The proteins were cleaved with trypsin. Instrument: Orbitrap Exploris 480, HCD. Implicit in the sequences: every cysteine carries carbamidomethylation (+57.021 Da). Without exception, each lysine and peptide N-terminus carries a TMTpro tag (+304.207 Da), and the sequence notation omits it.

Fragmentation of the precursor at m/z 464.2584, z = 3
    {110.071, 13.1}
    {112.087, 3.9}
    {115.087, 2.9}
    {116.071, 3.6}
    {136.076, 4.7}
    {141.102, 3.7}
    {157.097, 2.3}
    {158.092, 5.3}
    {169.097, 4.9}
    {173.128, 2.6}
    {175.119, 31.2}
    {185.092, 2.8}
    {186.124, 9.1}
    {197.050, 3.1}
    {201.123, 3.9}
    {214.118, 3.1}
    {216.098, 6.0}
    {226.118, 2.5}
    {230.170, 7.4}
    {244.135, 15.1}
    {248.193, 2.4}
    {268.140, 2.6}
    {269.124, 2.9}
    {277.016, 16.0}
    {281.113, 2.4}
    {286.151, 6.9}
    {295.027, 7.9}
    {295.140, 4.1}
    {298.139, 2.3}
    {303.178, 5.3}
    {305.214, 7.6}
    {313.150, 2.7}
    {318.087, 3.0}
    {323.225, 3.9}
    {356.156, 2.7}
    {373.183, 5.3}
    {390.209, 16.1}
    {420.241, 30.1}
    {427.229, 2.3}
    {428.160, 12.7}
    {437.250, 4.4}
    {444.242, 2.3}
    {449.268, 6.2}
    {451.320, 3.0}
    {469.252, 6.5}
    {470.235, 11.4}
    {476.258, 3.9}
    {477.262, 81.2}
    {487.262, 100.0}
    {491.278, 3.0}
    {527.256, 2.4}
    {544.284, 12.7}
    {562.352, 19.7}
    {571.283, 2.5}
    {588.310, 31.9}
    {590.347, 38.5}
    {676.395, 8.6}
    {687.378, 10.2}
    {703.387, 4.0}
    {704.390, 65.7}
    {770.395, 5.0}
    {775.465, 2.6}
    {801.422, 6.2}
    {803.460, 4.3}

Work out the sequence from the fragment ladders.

The precursor, m/z 464.2584 with charge state 3+, has neutral mass 1389.753 Da.

Stepping through the y ions from the C-terminus, beginning from water plus a proton (19.018):
y1 175.119: +156.101 = R
y2 303.178: +128.059 = Q
y3 390.209: +87.031 = S
y4 487.262: +97.053 = P
y5 588.310: +101.048 = T
y6 687.378: +99.068 = V
y7 801.422: +114.044 = N
From the last y ion to the intact peptide (MH+): 589.34 = a mass that would fit E + R, or V + W, after taking off the terminal +304.21

Take a proton (1.007) as the start and read the b series from the N-terminus:
b1 420.241: +419.234 = perhaps D, after taking off the terminal +304.21
b2 477.262: +57.021 = G
b3 590.347: +113.085 = L/I
b4 704.390: +114.043 = N
b5 803.460: +99.070 = V

What the steps support is [419.234]GLNVTPSQR; they leave the rest open. Any L could be I.

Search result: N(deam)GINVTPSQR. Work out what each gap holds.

The gap of 419.234 is (tmtpro)-N(deam), calculated 419.234.
The whole peptide comes to 1389.754 Da, against 1389.753 measured.

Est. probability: 0.99
Peak annotations:
* 175.119 = y1
* 303.178 = y2
* 390.209 = y3
* 487.262 = y4
* 244.135 = y4²⁺
* 588.310 = y5
* 687.378 = y6
* 801.422 = y7
* 420.241 = b1
* 477.262 = b2
* 590.347 = b3
* 704.390 = b4
* 803.460 = b5
* 158.092 = y1-NH3
* 286.151 = y2-NH3
* 373.183 = y3-NH3
* 469.252 = y4-H2O
* 470.235 = y4-NH3
* 571.283 = y5-NH3
* 449.268 = a2
* 562.352 = a3
* 676.395 = a4
* 775.465 = a5
* 157.097 = PS-CO internal
* 173.128 = VT-CO internal
* 185.092 = PS internal
* 186.124 = NV-CO internal
* 201.123 = VT internal
* 214.118 = NV internal
* 216.098 = SQ internal
* 295.140 = PSQ-H2O internal
* 313.150 = PSQ internal
* 112.087 = imm R-NH3
* 305.214 = whole tag